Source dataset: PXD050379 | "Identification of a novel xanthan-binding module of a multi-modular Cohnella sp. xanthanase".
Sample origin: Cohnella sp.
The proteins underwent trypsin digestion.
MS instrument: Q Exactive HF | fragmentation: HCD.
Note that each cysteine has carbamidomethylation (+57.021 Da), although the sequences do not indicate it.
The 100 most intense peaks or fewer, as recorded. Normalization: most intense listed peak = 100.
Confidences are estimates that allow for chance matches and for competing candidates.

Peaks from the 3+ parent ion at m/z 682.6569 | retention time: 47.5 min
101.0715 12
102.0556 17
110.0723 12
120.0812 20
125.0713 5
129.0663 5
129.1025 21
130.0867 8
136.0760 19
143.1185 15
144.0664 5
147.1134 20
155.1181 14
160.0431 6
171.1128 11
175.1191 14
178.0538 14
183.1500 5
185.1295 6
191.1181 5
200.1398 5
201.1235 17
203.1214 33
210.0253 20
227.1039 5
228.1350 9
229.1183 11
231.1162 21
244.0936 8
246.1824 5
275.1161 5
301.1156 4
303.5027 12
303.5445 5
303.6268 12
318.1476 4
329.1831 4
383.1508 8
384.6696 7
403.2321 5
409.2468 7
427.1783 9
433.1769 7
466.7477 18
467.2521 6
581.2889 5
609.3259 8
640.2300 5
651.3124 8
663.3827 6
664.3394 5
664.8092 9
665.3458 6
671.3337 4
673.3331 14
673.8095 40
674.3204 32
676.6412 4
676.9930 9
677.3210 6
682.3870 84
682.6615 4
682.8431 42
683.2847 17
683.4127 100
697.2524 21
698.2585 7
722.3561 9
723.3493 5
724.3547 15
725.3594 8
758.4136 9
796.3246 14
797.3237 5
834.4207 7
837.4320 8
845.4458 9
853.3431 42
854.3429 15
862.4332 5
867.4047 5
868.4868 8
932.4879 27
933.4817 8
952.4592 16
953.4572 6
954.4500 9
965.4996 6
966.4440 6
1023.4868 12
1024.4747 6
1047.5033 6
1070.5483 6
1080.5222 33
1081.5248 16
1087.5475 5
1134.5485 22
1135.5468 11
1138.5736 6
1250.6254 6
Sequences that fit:
1) HMNPCGVGIGADIDEAYVK, 0.99
Mods: only the fixed ones | Monoisotopic mass: 2044.9346 Da | Precursor error: +6.9 ppm | Share of listed intensity explained: 30% | Cleavages seen: 14 of 18 | Neutral mass: 2044.949 Da | Order not shown by the fragments: H1-N3, P4-C5, E15-A16
Fragment assignments: b8 = 853.3431, y10 = 1080.5222, b6 = 697.2524, y1-H2O = 129.1025, y1 = 147.1134, Imm-Y = 136.0760, Imm-E = 102.0556, y8 = 952.4592, y10 M+1 = 1081.5248, y6 = 724.3547, b8 M+1 = 854.3429, b7 = 796.3246, y9 = 1023.4868, Imm-H = 110.0723, int(GIG) = 228.1350, b8^2+ = 427.1783, y1-NH3 = 130.0867, y7 = 837.4320, y6 M+1 = 725.3594, int(GAD) = 244.0936, b3 = 383.1508, y5 = 609.3259, y3 = 409.2468, b6 M+1 = 698.2585, b9 = 966.4440, y8 M+1 = 953.4572, y12 = 1250.6254, y2 = 246.1824, b5 = 640.2300, b7 M+1 = 797.3237, parent-H2O^3+ = 676.6412
Looks chimeric with: VMSDPIADM(+15.99)LTR, 2+, precursor 682.83. Ions: y1 = 175.1191, b2 = 231.1162, b3 = 318.1476, b4 = 433.1769, y5 = 651.3124, y6 = 722.3561, y8 = 932.4879, y10 = 1134.5485